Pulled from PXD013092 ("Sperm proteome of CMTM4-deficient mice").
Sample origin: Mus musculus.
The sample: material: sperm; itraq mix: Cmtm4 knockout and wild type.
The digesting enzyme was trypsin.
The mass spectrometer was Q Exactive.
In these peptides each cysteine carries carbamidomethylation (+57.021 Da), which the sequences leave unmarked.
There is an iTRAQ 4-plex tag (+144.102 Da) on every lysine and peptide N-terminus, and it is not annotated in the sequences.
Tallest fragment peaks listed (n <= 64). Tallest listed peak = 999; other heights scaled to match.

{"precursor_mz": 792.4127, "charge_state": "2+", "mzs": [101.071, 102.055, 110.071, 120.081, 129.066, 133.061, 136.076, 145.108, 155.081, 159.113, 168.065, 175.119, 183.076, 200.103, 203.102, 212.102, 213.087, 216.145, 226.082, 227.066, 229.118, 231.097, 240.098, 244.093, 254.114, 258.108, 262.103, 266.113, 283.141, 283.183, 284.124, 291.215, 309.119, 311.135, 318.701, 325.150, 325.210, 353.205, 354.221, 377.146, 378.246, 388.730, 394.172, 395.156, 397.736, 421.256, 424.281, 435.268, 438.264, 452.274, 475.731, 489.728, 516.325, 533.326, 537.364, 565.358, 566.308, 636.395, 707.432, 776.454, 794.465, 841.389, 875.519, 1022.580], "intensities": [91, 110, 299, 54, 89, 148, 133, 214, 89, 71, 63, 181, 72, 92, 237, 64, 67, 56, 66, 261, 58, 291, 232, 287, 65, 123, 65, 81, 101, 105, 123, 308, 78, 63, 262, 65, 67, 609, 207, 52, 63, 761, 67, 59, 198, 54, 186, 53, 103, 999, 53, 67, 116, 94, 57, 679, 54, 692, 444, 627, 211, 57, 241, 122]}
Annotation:
133.061,y1+ +N
262.103,y2+ +E
216.145,b1+ +A
353.205,b2+ +H
452.274,b3+ +V
565.358,b4+ +L
636.395,b5+ +A
707.432,b6+ +A
794.465,b7+ +S
397.736,b7++
1022.580,b9+ +VE
244.093,y2-H2O+
776.454,b7-H2O+
388.730,b7-H2O++
875.519,b8-H2O+
438.264,b8-H2O++
325.210,a2+
424.281,a3+
537.364,a4+
200.103,internal QA
203.102,internal TE-CO
213.087,internal TE-H2O
229.118,internal VE
231.097,internal TE
240.098,internal EQ-H2O
258.108,internal EQ
421.256,internal HVLA
101.071,Q immonium
102.055,E immonium
110.071,H immonium
145.108,whole tag
Sequences that fit: {"AHVLAASVEQATEN": "very strong"}
PTMs: only the fixed ones; Intensity explained: 72%; Bonds covered: 10 of 13; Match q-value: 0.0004; Neutral mass: 1582.811 Da